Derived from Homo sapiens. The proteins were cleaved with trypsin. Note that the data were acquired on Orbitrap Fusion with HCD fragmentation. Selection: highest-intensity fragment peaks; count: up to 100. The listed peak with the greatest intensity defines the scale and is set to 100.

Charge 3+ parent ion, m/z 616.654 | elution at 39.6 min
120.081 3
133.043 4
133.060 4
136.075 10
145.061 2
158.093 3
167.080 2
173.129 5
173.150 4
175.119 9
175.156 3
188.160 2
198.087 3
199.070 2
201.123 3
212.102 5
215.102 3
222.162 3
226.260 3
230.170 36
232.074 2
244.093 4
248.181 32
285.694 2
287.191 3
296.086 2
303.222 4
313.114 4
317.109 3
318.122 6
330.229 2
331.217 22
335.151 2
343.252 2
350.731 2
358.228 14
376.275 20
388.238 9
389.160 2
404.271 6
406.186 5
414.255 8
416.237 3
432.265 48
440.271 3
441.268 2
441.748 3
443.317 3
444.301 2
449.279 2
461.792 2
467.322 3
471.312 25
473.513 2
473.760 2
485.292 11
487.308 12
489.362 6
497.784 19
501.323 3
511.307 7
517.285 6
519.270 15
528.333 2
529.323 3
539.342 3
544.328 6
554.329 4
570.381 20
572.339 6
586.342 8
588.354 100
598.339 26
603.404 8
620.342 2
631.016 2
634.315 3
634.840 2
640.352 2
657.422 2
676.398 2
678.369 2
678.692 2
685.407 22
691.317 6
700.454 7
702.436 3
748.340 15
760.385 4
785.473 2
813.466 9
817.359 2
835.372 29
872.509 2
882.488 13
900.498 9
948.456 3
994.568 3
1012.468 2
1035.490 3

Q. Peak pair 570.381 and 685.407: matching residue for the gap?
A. A residue mass of 115.027, that of aspartate (D), matches the observed gap of 115.026.

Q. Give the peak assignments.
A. 175.119 = y1 +R | 335.151 = y2 +C(cam) | 406.186 = y3 +A | 519.270 = y4 +L | 691.317 = y6 +GD | 748.340 = y7 +G | 835.372 = y8 +S | 948.456 = y9 +L | 1035.490 = y10 +S | 358.228 = b1 +(tmt)-Q | 471.312 = b2 +I | 570.381 = b3 +V | 685.407 = b4 +D | 813.466 = b5 +Q | 900.498 = b6 +S | 158.093 = y1-NH3 | 318.122 = y2-NH3 | 389.160 = y3-NH3 | 817.359 = y8-H2O | 882.488 = b6-H2O | 443.317 = a2 | 785.473 = a5 | 872.509 = a6 | 317.109 = int. SGGD | 133.043 = C(cam) immonium | 230.170 = tag ion

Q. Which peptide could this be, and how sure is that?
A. (tmt)-QIVDQSLSGGDLAC(cam)R, near certain

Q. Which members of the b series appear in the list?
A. b1, b2, b3, b4, b5 and b6.

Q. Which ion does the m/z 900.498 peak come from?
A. Ion: b6. m/z: 900.498. Corresponds to the first 6 residues (QIVDQS), charge 1+.